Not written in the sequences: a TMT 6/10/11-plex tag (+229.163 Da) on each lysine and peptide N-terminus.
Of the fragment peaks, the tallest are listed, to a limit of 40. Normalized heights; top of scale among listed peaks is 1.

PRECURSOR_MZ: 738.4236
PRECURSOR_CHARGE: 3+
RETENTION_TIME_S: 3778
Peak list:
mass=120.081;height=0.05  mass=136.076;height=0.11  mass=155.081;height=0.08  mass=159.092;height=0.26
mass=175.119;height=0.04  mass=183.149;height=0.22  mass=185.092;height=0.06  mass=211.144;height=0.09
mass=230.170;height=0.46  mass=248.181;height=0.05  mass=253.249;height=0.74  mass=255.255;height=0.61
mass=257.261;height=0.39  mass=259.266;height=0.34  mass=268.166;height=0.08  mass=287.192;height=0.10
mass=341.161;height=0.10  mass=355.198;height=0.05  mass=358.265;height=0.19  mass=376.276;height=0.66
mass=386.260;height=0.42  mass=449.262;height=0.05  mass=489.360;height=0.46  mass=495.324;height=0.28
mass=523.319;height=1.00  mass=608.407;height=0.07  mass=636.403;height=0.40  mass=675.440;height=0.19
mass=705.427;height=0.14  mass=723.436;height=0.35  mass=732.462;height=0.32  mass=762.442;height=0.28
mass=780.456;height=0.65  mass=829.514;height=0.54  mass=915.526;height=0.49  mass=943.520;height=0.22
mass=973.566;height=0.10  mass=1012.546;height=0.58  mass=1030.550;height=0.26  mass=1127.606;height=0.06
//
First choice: GVHLSGYSPLGSPGWLK (high, 99%)
Elemental formula: C98[13C]8H163N23[15N]2O26
Theoretical neutral mass: 2212.2410 Da
Intensity explained: 80%
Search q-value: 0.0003
Stretches of unproven order: G11-S12
Fragment annotation: 136.08: immonium Y | 155.08: int. PG | 159.09: immonium W | 183.15: int. PL-CO | 185.09: int. SP | 211.14: int. PL | 230.17: whole tag | 268.17: int. PLG | 287.19: b1 | 341.16: int. PGW | 355.20: int. SPLG | 358.27: a2 | 376.28: y1 | 386.26: b2 | 489.36: y2 | 495.32: a3 | 523.32: b3 | 608.41: a4 | 636.40: b4 | 675.44: y3 | 705.43: b5-H2O | 723.44: b5 | 732.46: y4 | 762.44: b6-H2O | 780.46: b6 | 829.51: y5 | 915.53: a7 | 943.52: b7 | 973.57: y7 | 1012.55: b8-H2O | 1030.55: b8 | 1127.61: b9

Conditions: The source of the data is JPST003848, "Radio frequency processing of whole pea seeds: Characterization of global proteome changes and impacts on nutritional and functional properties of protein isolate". The sample was obtained from Lathyrus oleraceus subsp. oleraceus. Sample conditions: material: seed protein isolate. Digestion enzyme: trypsin. The data come from Q Exactive.